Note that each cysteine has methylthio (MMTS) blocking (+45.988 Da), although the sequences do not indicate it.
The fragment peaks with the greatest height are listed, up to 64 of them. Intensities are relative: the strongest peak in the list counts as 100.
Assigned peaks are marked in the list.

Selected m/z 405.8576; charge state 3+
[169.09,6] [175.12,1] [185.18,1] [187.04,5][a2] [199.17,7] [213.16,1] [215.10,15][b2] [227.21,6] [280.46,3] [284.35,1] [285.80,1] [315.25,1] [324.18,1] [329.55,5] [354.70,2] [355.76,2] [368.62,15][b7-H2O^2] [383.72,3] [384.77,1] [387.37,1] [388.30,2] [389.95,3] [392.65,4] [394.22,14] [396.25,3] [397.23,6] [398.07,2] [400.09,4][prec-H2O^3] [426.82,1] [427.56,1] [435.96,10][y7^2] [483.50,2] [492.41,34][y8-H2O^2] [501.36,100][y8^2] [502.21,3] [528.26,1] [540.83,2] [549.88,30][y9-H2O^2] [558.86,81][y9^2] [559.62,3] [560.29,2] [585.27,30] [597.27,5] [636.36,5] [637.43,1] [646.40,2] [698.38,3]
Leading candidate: VDMSHSPTWR
Estimated probability: 0.99
PTMs: none; Elemental formula: C52H78N16O16S; Matched intensity: 68%; Organism: Bemisia tabaci; Precursor neutral mass: 1214.551 Da; Residues the ladder does not order: S4-R10

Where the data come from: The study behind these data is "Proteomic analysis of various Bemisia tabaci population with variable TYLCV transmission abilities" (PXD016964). Sample source (organism): Bemisia tabaci. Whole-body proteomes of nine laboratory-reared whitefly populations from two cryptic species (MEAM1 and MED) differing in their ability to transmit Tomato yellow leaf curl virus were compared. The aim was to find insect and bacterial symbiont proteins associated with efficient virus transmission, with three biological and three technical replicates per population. Experimental condition: material: whole adult insects; medium: cotton seedlings. Digestion protease: trypsin. Which instrument? LTQ Orbitrap Velos. MS2 resolution: low (0.5 m/z tolerance).